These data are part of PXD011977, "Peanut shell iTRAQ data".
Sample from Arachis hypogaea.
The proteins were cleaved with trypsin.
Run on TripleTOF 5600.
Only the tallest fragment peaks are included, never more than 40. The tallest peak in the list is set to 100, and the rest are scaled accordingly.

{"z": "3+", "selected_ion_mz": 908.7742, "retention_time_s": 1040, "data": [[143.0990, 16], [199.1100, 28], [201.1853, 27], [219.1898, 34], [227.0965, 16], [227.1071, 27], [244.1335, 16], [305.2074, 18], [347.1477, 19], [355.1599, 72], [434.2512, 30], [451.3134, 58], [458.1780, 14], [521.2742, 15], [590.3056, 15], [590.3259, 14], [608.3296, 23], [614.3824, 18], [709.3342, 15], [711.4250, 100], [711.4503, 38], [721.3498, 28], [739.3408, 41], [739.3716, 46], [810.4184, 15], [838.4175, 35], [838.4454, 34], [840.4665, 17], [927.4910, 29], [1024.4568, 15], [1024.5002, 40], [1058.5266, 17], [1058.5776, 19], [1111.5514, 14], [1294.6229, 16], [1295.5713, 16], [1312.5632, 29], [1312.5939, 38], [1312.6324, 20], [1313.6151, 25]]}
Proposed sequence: [+304.2054]-ESSMVADSSNPEQMSEPYK[+304.2054] (99%)
Theoretical neutral mass: 2723.2880 Da
Explained intensity: 56%
Backbone bonds with an ion: 12 of 18
Source protein: Lon protease homolog, mitochondrial (Ahy_B09g096340, A0A444XK44)
Position in protein: 715-733
Observed mass: 2723.301 Da
Order not shown by the fragments: A6-D7, S8-N10, P11-Q13
Identified fragments: {"y1": 451.3134, "y2": 614.3824, "y3": 711.4250, "y4": 840.4665, "y5": 927.4910, "y6": 1058.5266, "b1": 434.2512, "b3": 608.3296, "b4": 739.3716, "b5": 838.4175, "b7": 1024.5002, "b10": 1312.5939, "y6-NH3++": 521.2742, "b3-H2O": 590.3056, "b4-H2O": 721.3498, "b10-NH3": 1295.5713, "PEQ internal": 355.1599, "whole tag": 305.2074}